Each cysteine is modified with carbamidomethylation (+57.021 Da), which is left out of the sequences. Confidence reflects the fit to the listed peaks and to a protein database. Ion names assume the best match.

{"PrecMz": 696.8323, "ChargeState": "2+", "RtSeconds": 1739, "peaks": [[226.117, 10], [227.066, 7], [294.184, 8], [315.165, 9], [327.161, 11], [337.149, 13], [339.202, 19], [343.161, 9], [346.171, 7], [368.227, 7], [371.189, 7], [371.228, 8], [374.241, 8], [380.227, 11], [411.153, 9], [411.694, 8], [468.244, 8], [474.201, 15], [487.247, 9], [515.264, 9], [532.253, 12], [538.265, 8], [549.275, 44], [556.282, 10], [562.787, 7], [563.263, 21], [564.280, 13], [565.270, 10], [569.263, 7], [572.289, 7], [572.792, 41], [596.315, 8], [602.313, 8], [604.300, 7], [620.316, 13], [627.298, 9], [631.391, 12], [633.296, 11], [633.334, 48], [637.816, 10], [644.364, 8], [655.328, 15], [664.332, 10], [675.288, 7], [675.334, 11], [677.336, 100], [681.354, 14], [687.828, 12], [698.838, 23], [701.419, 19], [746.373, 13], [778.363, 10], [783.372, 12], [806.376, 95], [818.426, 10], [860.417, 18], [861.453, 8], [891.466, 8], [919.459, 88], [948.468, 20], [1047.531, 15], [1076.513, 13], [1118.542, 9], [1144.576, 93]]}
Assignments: 226.117: internal-PQ, 339.202: internal-PQI, 371.189: internal-QIE, 468.244: internal-PQIE, 474.201: b4, 515.264: y9-H2O^2+, 532.253: y4-NH3, 549.275: y4, 564.280: y10-NH3^2+, 572.792: y10^2+, 620.316: y5, 677.336: y6, 687.828: p-H2O^2+, 806.376: y7, 919.459: y8, 1047.531: y9, 1144.576: y10
Putative IDs:
  M[Oxidation]TPQIEGAPNYR	high
Monoisotopic mass: 1391.6503 Da
Error: -0.2 ppm
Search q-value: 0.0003
Measured neutral mass: 1391.650 Da

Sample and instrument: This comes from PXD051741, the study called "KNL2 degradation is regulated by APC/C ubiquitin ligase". Derived from Arabidopsis thaliana. Experimental condition: extract: IgG bead affinity purification, in-gel tryptic digest. Digestion protease: trypsin. Source instrument: maXis.